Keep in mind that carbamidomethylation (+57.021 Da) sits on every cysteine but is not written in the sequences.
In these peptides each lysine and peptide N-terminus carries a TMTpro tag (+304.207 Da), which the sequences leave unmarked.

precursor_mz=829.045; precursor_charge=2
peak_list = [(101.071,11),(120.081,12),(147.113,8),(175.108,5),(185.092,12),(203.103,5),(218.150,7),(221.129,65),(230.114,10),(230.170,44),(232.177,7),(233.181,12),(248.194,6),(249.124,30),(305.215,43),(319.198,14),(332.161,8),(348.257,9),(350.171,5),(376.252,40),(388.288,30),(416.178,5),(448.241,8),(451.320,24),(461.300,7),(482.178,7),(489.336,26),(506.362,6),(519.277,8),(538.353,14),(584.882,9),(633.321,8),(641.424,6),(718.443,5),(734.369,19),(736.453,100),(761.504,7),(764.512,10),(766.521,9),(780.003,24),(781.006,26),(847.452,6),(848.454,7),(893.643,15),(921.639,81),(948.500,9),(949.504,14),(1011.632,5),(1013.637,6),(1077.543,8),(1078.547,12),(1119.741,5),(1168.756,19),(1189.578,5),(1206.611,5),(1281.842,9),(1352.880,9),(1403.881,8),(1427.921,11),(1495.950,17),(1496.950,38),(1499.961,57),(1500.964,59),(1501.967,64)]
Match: AIKPTSK, probability 98%
Formula: C57[13C]21H136N12[15N]6O19 | Monoisotopic mass: 1656.0756 Da | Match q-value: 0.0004 | From protein: Death-inducer obliterator 1 (DIDO1, Q9BTC0) | Location: 15-21 | Species: Homo sapiens | Measured neutral mass: 1656.075 Da | Order taken from the database: P4-T5
Assignments: 451.320 = y1; 538.353 = y2; 736.453 = y4; 1168.756 = y5; 584.882 = y5++; 1281.842 = y6; 641.424 = y6++; 376.252 = b1; 489.336 = b2; 921.639 = b3; 1119.741 = b5; 718.443 = y4-H2O; 348.257 = a1; 893.643 = a3; 305.215 = cleaved tag

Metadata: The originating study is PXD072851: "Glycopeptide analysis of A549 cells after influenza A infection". Experimental condition: organism: Homo sapiens; influenza A virus; strain: A549; material: cells; fraction: F13. Proteins were proteolysed with trypsin. Fragmentation was carried out by HCD.